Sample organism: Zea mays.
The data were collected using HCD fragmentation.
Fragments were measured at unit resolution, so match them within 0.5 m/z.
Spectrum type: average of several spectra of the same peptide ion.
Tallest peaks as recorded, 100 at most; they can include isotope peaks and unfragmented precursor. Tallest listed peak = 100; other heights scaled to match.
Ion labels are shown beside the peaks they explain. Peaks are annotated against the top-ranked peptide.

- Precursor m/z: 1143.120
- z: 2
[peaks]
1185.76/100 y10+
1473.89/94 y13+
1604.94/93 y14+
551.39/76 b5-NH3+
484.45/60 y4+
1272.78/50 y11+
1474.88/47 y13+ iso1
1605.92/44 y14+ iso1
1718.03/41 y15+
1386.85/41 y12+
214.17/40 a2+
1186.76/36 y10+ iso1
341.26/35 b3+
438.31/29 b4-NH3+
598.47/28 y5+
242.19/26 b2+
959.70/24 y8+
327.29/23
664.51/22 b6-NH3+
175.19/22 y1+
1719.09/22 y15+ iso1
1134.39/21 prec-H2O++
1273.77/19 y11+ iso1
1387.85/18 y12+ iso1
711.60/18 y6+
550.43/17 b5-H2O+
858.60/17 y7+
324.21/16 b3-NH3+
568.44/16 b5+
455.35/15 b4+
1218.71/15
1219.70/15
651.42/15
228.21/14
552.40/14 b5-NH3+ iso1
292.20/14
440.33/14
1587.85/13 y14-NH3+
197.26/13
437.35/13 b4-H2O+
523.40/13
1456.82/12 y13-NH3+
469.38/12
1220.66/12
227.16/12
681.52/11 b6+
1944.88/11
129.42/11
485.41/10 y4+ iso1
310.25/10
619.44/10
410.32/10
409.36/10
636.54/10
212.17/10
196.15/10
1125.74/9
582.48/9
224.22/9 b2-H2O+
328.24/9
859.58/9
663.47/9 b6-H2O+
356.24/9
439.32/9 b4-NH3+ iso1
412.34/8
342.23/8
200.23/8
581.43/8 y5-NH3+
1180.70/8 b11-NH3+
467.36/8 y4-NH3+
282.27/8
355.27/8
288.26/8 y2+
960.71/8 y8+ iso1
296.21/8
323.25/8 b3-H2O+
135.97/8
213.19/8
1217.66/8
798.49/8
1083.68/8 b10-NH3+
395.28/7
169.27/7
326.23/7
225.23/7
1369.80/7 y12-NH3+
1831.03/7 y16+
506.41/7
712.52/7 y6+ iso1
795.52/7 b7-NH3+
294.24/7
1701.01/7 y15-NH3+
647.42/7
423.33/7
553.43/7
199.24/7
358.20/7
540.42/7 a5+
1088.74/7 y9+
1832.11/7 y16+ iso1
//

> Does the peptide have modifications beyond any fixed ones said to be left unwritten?
No, there is none to report.

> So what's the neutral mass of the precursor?
It is 2284.225 Da, since (m/z − 1.00728) × 2 gives that value.

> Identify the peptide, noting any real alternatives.
QLVNLLMSNSPETFLNPVIR (99%)

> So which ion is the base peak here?
m/z 1185.76 is labelled y10+, which refers to the last 10 residues (PETFLNPVIR), charge 1+.

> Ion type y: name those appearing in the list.
y1, y2, y4, y5, y6, y7, y8, y9, y10, y11, y12, y13, y14, y15 and y16.

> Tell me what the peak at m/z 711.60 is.
The peak at m/z 711.60 is y6+: the last 6 residues (LNPVIR), charge 1+.

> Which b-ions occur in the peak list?
b2, b3, b4, b5 and b6.